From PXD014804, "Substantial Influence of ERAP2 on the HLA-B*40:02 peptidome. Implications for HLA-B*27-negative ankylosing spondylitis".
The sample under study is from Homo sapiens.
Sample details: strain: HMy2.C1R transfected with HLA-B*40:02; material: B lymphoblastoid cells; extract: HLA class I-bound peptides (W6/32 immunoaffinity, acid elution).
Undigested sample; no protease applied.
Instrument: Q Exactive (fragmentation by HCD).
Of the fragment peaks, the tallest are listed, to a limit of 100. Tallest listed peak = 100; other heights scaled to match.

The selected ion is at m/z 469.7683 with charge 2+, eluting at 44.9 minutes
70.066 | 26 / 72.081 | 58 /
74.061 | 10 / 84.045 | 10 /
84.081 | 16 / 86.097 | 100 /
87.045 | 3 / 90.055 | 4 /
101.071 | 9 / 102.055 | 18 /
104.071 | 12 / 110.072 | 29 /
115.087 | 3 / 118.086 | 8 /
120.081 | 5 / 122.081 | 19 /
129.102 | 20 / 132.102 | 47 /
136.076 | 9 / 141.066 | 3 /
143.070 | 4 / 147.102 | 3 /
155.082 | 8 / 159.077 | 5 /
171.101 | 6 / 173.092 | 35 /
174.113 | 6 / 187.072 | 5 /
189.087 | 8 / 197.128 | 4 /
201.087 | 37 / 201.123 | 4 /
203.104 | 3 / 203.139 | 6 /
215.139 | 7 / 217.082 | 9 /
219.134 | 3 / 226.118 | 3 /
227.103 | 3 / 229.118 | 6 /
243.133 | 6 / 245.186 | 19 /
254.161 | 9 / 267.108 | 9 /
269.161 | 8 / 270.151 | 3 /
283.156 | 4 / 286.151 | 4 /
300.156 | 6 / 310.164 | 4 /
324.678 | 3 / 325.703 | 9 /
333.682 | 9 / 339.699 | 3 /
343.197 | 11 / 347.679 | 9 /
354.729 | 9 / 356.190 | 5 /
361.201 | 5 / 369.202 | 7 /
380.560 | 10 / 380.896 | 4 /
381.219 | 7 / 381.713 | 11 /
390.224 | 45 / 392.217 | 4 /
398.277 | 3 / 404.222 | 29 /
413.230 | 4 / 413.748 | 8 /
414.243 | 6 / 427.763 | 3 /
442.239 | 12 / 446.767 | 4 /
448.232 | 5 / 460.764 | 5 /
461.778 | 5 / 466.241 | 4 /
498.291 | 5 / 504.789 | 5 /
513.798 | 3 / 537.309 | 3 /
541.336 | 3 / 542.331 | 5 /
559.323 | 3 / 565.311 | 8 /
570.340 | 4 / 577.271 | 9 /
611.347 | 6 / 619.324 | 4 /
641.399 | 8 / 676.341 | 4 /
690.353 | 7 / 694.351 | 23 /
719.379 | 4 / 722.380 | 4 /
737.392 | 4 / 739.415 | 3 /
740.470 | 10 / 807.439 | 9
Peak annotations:
immonium V: 72.081
immonium E-H2O: 84.045
immonium K-NH3: 84.081
immonium L/I: 86.097
immonium E: 102.055
immonium H: 110.072
y1: 132.102
y2: 245.186
b2: 267.108
b5(2+): 283.156
internal AVE: 300.156
b6(2+): 347.679
b7(2+): 404.222
b4-H2O: 448.232
parent-H2O(2+): 460.764
b4: 466.241
b5: 565.311
b6-H2O: 676.341
b6: 694.351
b7: 807.439
Peptide: HEKAVELL (prob. 98%)
Modifications: none; Theoretical neutral mass: 937.5233 Da; Precursor error: -1.3 ppm; Backbone bonds with an ion: 5 of 7; Neutral mass: 937.522 Da; Residues the ladder does not order: H1-E2, K3-A4